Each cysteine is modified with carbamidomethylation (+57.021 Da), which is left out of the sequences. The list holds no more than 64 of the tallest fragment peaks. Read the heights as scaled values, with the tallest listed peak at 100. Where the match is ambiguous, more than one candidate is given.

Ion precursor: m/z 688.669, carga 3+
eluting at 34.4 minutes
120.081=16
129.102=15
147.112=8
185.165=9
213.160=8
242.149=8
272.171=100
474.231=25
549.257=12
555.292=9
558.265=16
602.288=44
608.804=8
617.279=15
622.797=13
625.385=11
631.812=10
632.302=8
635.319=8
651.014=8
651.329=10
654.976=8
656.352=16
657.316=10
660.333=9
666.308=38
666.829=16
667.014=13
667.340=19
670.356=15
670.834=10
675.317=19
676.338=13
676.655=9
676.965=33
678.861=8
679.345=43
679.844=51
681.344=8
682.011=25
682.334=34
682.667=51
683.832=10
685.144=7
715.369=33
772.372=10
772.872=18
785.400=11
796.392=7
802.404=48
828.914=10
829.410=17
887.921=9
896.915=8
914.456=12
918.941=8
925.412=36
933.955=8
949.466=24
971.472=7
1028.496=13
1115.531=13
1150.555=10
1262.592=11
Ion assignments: 120.081 imm. F, 242.149 int(IQ), 272.171 y2, 474.231 y4, 549.257 b10-H2O(2+), 558.265 b10(2+), 602.288 y5, 622.797 b11-H2O(2+), 625.385 b5, 666.308 b12-H2O(2+), 675.317 b12(2+), 682.667 prec-H2O(3+), 715.369 y6, 785.400 b6, 802.404 y7, 887.921 b16-H2O(2+), 896.915 b16(2+), 914.456 b7, 918.941 y16(2+), 949.466 y8, 971.472 b8, 1028.496 b9, 1115.531 b10, 1150.555 y11, 1262.592 b11
Putative peptide: NLRIQCEGGSFSLQSDPR (firm)
Modifications: only the fixed ones; Molecular formula: C85H138N28O30S; Calculated monoisotopic mass: 2062.9854 Da; Intensity explained: 49%

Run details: The technique used to fragment the peptides was HCD. Source: synthetic peptides.